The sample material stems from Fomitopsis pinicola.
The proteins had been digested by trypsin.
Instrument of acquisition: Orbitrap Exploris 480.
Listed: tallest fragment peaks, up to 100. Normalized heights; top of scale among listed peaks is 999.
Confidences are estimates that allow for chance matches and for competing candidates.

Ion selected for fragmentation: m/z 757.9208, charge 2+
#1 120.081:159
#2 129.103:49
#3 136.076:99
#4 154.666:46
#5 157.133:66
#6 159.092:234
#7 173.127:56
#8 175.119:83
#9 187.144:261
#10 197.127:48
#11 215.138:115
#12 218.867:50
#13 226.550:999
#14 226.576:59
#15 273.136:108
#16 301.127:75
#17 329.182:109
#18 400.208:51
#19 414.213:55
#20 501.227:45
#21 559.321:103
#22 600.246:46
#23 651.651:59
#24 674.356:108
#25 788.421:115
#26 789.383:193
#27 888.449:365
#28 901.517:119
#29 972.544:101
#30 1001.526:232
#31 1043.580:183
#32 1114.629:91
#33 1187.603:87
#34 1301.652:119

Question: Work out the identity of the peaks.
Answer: 187.14 [a2], 159.09 [W immonium], 1043.58 [y10], 901.52 [y8], 215.14 [b2], 788.42 [y7], 972.54 [y9], 1114.63 [y11], 175.12 [y1], 197.13 [b2-H2O]

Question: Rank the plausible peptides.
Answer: LTWAAAINSEVLAR
Reliability: 0.99
Probably co-isolated: TINWLVDDAEIAR (2+, m/z 758.39): 329.18 [b3], 559.32 [y5], 1001.53 [y9], 1187.60 [y10], 1301.65 [y11]